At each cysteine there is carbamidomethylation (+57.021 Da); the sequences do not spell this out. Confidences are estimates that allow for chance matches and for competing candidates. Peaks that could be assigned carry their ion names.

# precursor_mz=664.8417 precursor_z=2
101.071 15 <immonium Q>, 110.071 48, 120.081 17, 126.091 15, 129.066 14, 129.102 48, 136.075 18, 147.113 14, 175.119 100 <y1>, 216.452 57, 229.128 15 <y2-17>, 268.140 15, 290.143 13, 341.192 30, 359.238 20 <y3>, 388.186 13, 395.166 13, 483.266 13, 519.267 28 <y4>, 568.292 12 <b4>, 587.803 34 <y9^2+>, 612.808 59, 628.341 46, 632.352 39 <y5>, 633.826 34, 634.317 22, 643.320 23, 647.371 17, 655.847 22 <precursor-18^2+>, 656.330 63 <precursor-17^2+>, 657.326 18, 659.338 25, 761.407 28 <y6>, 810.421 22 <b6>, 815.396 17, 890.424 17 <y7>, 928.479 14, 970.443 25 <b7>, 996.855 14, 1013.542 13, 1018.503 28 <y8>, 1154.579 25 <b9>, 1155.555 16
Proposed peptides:
1. [Delta:H(2)C(2)]-QRQEELCLAR	75%
Measured neutral mass: 1327.669 Da

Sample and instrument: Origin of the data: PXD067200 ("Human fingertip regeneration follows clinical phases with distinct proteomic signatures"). The sample analysed here came from Homo sapiens. The sample: material: wound fluid; clinical group: fingertip amputation wound; treatment: silicone finger cap. Enzymatic digestion was performed using trypsin. Run on Q Exactive HF.